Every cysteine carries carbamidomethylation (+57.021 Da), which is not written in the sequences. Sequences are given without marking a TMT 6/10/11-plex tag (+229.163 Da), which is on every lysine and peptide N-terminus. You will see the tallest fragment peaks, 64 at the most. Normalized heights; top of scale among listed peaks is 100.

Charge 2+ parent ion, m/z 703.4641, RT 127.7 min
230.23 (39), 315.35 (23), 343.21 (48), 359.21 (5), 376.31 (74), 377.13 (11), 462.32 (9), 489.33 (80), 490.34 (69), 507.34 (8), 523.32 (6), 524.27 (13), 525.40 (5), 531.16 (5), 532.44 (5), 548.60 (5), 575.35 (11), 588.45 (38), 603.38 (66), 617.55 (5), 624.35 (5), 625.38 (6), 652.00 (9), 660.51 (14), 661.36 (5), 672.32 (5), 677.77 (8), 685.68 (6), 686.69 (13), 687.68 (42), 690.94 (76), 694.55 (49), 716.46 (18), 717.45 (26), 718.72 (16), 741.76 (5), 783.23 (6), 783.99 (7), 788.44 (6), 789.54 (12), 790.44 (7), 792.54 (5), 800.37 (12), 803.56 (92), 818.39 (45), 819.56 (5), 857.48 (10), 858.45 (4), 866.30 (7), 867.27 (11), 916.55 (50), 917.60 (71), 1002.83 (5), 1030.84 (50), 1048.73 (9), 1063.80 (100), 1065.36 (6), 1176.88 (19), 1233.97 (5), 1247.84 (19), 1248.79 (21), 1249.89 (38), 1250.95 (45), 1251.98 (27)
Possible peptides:
* LFLSQVLK - firm, 99%
Error: +1.9 ppm | Share of listed intensity explained: 53% | Backbone bonds with an ion: 7 of 7 | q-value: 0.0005 | Protein: Methionine synthase (PAPYR_5128, A0ABQ8UIL1) | Location: 696-703 | Precursor neutral mass: 1404.914 Da | Stretches of unproven order: none
Peak labels: a1 (315.35), b1 (343.21), y1 (376.31), y1 iso1 (377.13), a2 (462.32), y2 (489.33), y7-H2O²⁺ (523.32), y7²⁺ (532.44), a3 (575.35), y3 (588.45), b3 (603.38), b4-H2O (672.32), p-H2O²⁺ (694.55), y4 (716.46), y5 (803.56), b5 (818.39), b5 iso1 (819.56), y6 (916.55), b6 (917.60), y7 (1063.80)

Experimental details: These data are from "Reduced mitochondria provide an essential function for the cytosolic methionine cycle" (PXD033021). Source species: Paratrimastix pyriformis. Sample conditions: material: cells; tmt channels: differential centrifugation subcellular fractions (LOPIT). Digestion protease: trypsin. Precursors were fragmented using CID; instrument: Orbitrap Fusion. Expect fragment mass errors of up to 0.5 m/z.